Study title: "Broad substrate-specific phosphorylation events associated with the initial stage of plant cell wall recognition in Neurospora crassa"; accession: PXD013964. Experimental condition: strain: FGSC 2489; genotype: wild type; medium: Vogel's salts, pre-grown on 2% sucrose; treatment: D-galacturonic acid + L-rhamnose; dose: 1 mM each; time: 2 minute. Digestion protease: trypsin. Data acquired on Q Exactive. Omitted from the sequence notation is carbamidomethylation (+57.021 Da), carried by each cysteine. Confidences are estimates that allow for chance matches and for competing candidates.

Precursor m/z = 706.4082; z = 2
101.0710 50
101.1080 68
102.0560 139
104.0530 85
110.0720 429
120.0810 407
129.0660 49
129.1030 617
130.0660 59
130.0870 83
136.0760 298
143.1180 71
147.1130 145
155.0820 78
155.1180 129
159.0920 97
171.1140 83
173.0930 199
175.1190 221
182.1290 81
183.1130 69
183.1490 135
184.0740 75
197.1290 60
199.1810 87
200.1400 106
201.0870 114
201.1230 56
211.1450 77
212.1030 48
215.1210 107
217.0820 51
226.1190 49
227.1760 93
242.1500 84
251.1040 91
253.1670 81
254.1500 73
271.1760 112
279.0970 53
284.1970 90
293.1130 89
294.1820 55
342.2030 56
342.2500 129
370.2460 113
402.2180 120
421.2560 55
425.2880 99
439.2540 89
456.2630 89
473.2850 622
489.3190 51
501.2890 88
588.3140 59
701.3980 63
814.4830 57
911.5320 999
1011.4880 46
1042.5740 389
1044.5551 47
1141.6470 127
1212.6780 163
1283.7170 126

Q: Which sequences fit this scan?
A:
- KAAVMPLLDLGQR (prob. 0.99)

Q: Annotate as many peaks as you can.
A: 101.0710 (imm(Q)); 101.1080 (a1); 104.0530 (imm(M)); 143.1180 (internal-AV-28); 171.1140 (internal-AV); 175.1190 (y1); 182.1290 (b2-18); 183.1130 (b2-17); 183.1490 (internal-PL-28); 199.1810 (internal-LL-28); 200.1400 (b2); 211.1450 (internal-PL); 227.1760 (internal-LL); 242.1500 (internal-AAV); 253.1670 (b3-18); 254.1500 (b3-17); 271.1760 (b3); 342.2030 (internal-LLD); 342.2500 (a4); 370.2460 (b4); 439.2540 (internal-PLLD); 456.2630 (y8^2); 473.2850 (y4); 501.2890 (b5); 588.3140 (y5); 701.3980 (y6); 814.4830 (y7); 911.5320 (y8); 1042.5740 (y9); 1141.6470 (y10); 1212.6780 (y11); 1283.7170 (y12)